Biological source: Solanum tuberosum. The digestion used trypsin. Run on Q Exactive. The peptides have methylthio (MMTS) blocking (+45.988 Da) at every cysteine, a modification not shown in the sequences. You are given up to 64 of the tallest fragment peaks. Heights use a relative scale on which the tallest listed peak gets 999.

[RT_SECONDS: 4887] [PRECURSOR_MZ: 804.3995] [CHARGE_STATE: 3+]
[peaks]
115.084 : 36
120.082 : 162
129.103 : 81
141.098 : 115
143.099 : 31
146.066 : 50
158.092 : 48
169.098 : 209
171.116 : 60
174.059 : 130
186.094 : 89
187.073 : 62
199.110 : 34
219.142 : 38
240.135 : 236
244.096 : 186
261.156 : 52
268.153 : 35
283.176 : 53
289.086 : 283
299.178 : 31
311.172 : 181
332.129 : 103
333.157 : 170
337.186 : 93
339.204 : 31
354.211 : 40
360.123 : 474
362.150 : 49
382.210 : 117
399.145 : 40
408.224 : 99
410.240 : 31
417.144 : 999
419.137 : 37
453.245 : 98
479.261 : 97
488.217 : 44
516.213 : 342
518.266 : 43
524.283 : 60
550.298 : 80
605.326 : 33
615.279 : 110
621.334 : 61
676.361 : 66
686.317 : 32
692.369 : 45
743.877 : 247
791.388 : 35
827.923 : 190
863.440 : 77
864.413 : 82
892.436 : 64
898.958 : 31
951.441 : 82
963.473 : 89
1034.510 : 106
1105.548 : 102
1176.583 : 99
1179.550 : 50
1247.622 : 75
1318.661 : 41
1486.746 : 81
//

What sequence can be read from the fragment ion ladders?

The neutral mass calculated from the precursor m/z 804.3995 and charge 3+ is 2410.177 Da.

y ladder as read from the C-terminus, with water plus a proton (19.018) as the base:
y2 261.156: +242.138 = a gap, perhaps E + L/I, or K + N
y? 605.326: +344.170 = a gap, not read here
y? 676.361: +71.035 = A
y? 791.388: +115.027 = D
y? 892.436: +101.048 = T
y? 963.473: +71.037 = A
y? 1034.510: +71.037 = A
y? 1105.548: +71.038 = A
y? 1176.583: +71.035 = A
y? 1247.622: +71.039 = A
y? 1318.661: +71.039 = A
y? 1486.746: +168.085 = a gap, perhaps A + P
From the final y ion to the full peptide (MH+): 924.44 = a gap, not read here

Stepping through the b ions from the N-terminus, beginning from a proton (1.007):
b1 174.059: +173.052 = M with the terminal +42.01
b2 289.086: +115.027 = D
b3 360.123: +71.037 = A
b4 417.144: +57.021 = G
b5 516.213: +99.069 = V
b6 615.279: +99.066 = V
b7 686.317: +71.038 = A

From b 686.317, y 1486.746 and the neutral mass: 239.13 = a gap, not read here

These singly charged ions give only part of the sequence: [Acetyl]-MDAGVVA(239.13 Da)(168.085 Da)AAAAAATDA(344.170 Da)(242.138 Da).

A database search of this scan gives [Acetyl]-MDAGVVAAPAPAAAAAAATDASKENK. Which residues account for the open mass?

- APA: calculated 239.127, observed 239.13
- PA: calculated 168.090, observed 168.085
- SKE: calculated 344.170, observed 344.170
- NK: calculated 242.138, observed 242.138
The peptide's calculated mass is 2410.180 Da.

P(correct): 99%
Labelled peaks:
129.103: y1-H2O
169.098: internal AP
174.059: b1
187.073: internal DA
240.135: internal AAP
261.156: y2
289.086: b2
311.172: internal AAPA
332.129: a3
337.186: internal APAP
339.204: internal VAAP
360.123: b3
382.210: internal PAAAA
408.224: internal PAPAA
417.144: b4
453.245: internal PAAAAA
479.261: internal PAPAAA
488.217: a5
516.213: b5
605.326: y5
615.279: b6
676.361: y6
686.317: b7
743.877: y16++
791.388: y7
827.923: y18++
863.440: y19++
892.436: y8
898.958: y20++
963.473: y9
1034.510: y10
1105.548: y11
1176.583: y12
1247.622: y13
1318.661: y14
1486.746: y16